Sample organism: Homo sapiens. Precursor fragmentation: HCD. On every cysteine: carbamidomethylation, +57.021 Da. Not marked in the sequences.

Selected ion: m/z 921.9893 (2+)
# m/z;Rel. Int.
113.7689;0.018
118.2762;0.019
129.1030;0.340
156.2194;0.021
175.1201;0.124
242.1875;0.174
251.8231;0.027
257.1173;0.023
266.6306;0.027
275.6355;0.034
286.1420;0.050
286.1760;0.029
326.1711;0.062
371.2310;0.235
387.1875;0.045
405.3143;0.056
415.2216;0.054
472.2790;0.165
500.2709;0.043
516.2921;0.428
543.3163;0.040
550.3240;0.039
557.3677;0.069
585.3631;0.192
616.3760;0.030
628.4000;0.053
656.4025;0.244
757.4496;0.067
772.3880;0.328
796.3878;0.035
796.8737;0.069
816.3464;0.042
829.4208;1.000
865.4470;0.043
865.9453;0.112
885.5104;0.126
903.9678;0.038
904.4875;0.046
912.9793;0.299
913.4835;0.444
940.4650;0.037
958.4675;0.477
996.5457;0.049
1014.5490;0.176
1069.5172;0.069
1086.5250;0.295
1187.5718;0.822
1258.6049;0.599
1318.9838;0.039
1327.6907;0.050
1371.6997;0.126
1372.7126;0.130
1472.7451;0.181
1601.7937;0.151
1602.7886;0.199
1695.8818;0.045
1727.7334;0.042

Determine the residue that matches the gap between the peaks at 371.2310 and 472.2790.
The distance between the peaks is 101.0480, which fits the residue mass of threonine (T), 101.0477.

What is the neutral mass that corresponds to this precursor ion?
Result 1841.964 Da; calc: (m/z − 1.00728) × 2.

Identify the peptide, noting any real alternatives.
1. LKETLATQEPTDNQVR (confidence 99%)

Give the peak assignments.
829.4208: y7+, 1187.5718: y10+, 1258.6049: y11+, 958.4675: y8+, 913.4835: p-H2O++ isotope, 516.2921: y4+, 912.9793: p-H2O++, 1086.5250: y9+, 656.4025: b6+, 371.2310: b3+, 1602.7886: y14+ isotope, 585.3631: b5+, 1472.7451: y13+, 1014.5490: b9+, 242.1875: b2+, 472.2790: b4+, 1601.7937: y14+, 1372.7126: y12+ isotope, 885.5104: b8+, 1371.6997: y12+, 175.1201: y1+, 557.3677: a5+, 757.4496: b7+, 415.2216: internal ETLA, 1327.6907: b12+, 996.5457: b9-H2O+, 865.4470: y15++, 286.1760: internal TLA